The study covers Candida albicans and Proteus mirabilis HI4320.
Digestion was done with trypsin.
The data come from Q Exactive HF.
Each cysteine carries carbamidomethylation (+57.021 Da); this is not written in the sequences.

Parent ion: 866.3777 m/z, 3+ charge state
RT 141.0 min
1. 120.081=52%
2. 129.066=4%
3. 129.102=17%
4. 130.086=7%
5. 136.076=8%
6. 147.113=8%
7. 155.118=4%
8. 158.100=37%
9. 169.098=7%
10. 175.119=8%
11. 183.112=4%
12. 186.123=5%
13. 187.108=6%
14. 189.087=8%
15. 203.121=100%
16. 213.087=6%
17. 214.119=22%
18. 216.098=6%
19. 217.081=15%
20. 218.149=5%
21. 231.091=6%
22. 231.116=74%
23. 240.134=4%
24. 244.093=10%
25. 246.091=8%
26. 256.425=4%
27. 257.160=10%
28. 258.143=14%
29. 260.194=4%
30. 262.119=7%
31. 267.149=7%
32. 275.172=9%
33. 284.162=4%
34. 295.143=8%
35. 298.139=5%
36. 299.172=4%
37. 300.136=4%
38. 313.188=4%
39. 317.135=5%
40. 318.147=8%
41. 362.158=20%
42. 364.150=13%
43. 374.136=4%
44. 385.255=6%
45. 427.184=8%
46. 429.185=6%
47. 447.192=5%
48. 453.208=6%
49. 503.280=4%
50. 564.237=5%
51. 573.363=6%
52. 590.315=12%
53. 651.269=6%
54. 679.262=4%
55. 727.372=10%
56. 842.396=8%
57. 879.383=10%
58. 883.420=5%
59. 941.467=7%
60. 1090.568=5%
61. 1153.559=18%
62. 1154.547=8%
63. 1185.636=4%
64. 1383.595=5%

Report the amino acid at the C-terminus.
K, lysine.

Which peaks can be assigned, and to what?
147.113  y1 +K
275.172  y2 +Q
503.280  y4 +LD
590.315  y5 +S
727.372  y6 +H
842.396  y7 +D
941.467  y8 +V
1153.559  y10 +PD
1383.595  y12 +DD
231.116  b2 +MV
362.158  b3 +M
129.102  y1-18
130.086  y1-17
257.160  y2-18
258.143  y2-17
203.121  a2
169.098  VS-18 internal
187.108  VS internal
189.087  SE-28 internal
213.087  DP internal
216.098  NE-28 internal
217.081  SE internal
244.093  NE internal
262.119  FN internal
267.149  FF-28 internal
295.143  FF internal
300.136  MVS-18 internal
318.147  MVS internal
364.150  SEF internal
427.184  DPDV internal
447.192  MVSE internal
453.208  DHSL internal
564.237  PDVDH internal
651.269  PDVDHS internal
120.081  immonium F

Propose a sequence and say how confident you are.
MVMVSEFFNEDDPDVDHSLDQK - 99%

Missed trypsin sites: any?
Count: 0.

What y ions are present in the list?
y1, y2, y4, y5, y6, y7, y8, y10 and y12.